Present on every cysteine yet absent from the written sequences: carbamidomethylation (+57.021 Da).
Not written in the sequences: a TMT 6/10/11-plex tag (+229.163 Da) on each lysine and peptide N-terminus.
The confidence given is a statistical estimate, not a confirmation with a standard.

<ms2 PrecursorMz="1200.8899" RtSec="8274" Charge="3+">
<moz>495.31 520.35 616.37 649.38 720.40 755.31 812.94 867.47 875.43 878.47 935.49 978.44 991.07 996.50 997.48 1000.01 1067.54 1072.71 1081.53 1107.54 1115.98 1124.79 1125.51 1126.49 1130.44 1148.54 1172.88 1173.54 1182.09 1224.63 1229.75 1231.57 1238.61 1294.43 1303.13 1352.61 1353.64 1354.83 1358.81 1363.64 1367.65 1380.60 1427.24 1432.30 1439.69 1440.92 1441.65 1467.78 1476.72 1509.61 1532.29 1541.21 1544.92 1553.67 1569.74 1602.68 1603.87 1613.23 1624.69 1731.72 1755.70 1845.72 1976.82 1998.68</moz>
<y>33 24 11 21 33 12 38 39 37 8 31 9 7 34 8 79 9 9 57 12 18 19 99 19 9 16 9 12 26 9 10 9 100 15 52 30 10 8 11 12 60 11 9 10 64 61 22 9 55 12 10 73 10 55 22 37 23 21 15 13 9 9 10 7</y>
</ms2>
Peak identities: y3 520.35, y4 649.38, y5 720.40, y6 867.47, y7 996.50, y8 1125.51, y9 1238.61, y10 1352.61, y11 1439.69, y12 1602.68, y13 1731.72, y14 1845.72, y15 1976.82, y26++ 1553.67, b2 495.31, b6 875.43, b9 1148.54, b11 1380.60, b12 1509.61, b12++ 755.31, b13 1624.69, b13++ 812.94, b14 1755.70, b14++ 878.47, b15++ 935.49, b16 1998.68, b16++ 1000.01, b17++ 1081.53, b18++ 1124.79, b19++ 1182.09, b21++ 1303.13, b22++ 1367.65, b24++ 1476.72, b25++ 1541.21, b26++ 1569.74, y7-H2O 978.44, y8-H2O 1107.54, b10-H2O 1231.57, b16-H2O++ 991.07, b18-H2O++ 1115.98, b19-H2O++ 1172.88, b20-H2O++ 1229.75, b22-H2O++ 1358.81, b23-H2O++ 1432.30, b24-H2O++ 1467.78, b25-H2O++ 1532.29, y22++ or b11-NH3 1363.64, b27++ or y27-H2O++ 1613.23, y7 iso1 997.48, y8 iso1 1126.49, y10 iso1 1353.64, y12 iso1 1603.87
Possible identities: {"QHPPADSSVTMEDMNEYSNIEEFAEGSK": "95%", "HQPPADSSVTMEDMNEYSNIEEFAEGSK": "5%"}
Elemental formula: C147[13C]8H236N36[15N]2O56S2
Calculated mass: 3599.6438 Da
Mass error: +1.1 ppm
Intensity explained: 89%
Bonds covered: 19 of 27
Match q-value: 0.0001
Residues whose order the peaks leave open: Q1-H2, P3-D6, S7-V9, T10-M11, S27-K28

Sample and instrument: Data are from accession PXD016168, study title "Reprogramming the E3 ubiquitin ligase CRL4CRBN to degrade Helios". Source species: Homo sapiens. Recorded for this sample: run type: fraction series; strain: Jurkat; material: cells; health: T-cell acute lymphoblastic leukemia cell line; time: 4 hours; tmt channels: vehicle (DMSO) x3, ALV1 1 µM, ALV2 1 µM; fraction: 6. The proteins had been digested by trypsin. Fragmentation by CID; spectra measured on Orbitrap Fusion Lumos. Fragments were measured at unit resolution, so match them within 0.5 m/z.